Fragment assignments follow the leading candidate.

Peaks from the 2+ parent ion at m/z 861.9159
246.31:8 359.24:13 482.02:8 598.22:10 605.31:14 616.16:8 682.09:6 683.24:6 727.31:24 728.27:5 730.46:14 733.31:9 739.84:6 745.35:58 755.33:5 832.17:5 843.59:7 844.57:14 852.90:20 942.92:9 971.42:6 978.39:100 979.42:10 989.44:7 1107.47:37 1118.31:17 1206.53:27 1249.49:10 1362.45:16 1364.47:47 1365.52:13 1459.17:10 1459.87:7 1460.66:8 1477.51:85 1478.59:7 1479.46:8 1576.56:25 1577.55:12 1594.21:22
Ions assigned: 246.31 y2 | 359.24 b3 | 598.22 b6-H2O | 605.31 y5 | 616.16 b6 | 727.31 b7-H2O | 745.35 b7 | 852.90 parent-H2O++ | 971.42 b9-H2O | 978.39 y8 | 979.42 y8 13C | 989.44 b9 | 1107.47 y9 | 1118.31 b10 | 1206.53 y10 | 1249.49 b11 | 1362.45 b12 | 1364.47 y12 | 1365.52 y12 13C | 1460.66 b13-NH3 | 1477.51 b13 | 1478.59 b13 13C | 1479.46 y13 | 1576.56 b14 | 1577.55 b14 13C
Rank 1: KDDGTVEPFEMIDVK
Posterior probability: 99%
PTMs: none
Molecular formula: C75H119N17O27S
Error: -0.6 ppm
Intensity explained: 81%
Taxon: Oryza sativa

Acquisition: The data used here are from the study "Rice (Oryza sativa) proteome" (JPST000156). Organism(s): Oryza sativa. Experimental condition: material: undifferentiated cultured cells; extract: tryptic digest; fraction: SCX fraction 2. Protein digestion was performed with trypsin. The instrument used was LTQ Orbitrap. Fragment m/z values are accurate only to about 0.5.